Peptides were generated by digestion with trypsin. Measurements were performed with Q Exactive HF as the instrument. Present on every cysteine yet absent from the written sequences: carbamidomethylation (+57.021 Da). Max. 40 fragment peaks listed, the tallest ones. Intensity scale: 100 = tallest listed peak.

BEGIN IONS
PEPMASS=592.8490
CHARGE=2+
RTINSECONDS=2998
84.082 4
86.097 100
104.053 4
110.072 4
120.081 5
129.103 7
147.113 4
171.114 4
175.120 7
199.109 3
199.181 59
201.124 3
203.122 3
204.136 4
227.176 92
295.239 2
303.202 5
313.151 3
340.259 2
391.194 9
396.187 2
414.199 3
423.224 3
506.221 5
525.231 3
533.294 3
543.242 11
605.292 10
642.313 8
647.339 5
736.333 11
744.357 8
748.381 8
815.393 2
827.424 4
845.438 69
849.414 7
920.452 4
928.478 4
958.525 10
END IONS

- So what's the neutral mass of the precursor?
  1183.683 Da; that is (m/z − 1.00728) times 2.

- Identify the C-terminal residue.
  The residue is lysine (K).

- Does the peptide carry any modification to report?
  No, none.

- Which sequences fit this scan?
  LLIPTNTEVGK
Estimated probability: 99%

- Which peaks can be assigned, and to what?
  immonium K-NH3: 84.082
immonium L/I: 86.097
y1-H2O: 129.103
y1: 147.113
int. PT-CO: 171.114
int. PT: 199.109
a2: 199.181
y2: 204.136
b2: 227.176
y3: 303.202
int. PTN: 313.151
b3: 340.259
int. PTNT: 414.199
y8++: 423.224
y5: 533.294
int. PTNTE: 543.242
int. PTNTEV: 642.313
y6: 647.339
y7: 748.381
y8-H2O: 827.424
y8: 845.438
y9: 958.525
Looks chimeric with: ISGKDDQIALMVDSER (3+, m/z 592.97): y1 175.120, b2 201.124, y3 391.194, y4 506.221, y5 605.292, y6 736.333, b7 744.357, y7 849.414, y8 920.452, b9 928.478